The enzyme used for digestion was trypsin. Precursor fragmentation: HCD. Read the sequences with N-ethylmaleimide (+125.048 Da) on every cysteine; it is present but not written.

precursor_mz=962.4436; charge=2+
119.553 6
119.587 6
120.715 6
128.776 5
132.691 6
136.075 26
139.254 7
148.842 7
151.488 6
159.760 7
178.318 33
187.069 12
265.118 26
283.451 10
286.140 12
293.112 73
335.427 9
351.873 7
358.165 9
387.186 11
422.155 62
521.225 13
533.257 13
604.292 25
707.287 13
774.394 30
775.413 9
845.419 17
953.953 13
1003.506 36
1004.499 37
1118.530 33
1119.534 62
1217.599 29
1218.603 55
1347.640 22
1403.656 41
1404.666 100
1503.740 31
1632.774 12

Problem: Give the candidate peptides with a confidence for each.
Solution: YEEVGEVDGTAGLAQEEK
Conf.: 0.99

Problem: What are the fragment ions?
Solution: {"136.075": "immonium Y", "187.069": "int(GE)", "265.118": "a2+", "286.140": "int(EVG)", "293.112": "b2+", "387.186": "y3-H2O+", "422.155": "b3+", "521.225": "b4+", "533.257": "y4+", "604.292": "y5+", "707.287": "b6+", "774.394": "y7+", "1003.506": "y10+", "1118.530": "y11+", "1217.599": "y12+", "1403.656": "y14+"}

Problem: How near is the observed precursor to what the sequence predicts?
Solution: Error in ppm: -1.0 (calculated m/z 962.4445).

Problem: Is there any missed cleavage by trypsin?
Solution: It has none.

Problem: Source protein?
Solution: RHTO0S01e09230g1_1 (RHTO0S_01e09230g, A0A061AFG0, Rhodotorula toruloides), residues 83 to 100; number of other genes with the same peptide: 2.